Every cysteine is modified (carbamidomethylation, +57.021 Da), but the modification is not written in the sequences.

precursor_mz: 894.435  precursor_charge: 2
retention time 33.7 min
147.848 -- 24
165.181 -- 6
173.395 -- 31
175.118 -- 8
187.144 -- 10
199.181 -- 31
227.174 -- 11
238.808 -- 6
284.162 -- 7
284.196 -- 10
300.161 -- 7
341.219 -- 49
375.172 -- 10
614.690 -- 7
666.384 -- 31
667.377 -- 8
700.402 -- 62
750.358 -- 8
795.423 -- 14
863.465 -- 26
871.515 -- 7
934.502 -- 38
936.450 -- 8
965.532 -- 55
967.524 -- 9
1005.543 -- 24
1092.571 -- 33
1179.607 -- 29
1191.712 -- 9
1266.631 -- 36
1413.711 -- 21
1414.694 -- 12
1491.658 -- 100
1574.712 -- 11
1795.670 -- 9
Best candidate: TICFSSSAAYPVSLQ[Deamidated]R (90%)
Mods: deamidation on Q15
Molecular formula: C78H122N20O26S
Calculated monoisotopic mass: 1786.8560 Da
Cleavages seen: 9 of 15
Organism: Ferrimicrobium acidiphilum
Measured neutral mass: 1786.855 Da
Peak annotations: y1 at 175.118 | y6 at 700.402 | y7 at 863.465 | y8 at 934.502 | y9 at 1005.543 | y10 at 1092.571 | y11 at 1179.607 | y12 at 1266.631 | y13 at 1413.711 | b3 at 375.172 | a2 at 187.144 | internal PVS at 284.162

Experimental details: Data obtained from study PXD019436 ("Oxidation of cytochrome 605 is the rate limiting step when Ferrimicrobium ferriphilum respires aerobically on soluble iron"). The biological source of the sample is Ferrimicrobium acidiphilum DSM 19497. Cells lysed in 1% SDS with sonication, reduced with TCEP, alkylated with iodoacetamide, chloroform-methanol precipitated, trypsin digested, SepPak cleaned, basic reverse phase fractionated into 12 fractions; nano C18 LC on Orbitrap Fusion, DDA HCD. The proteins underwent trypsin digestion. Fragmentation by HCD; spectra measured on Orbitrap Fusion.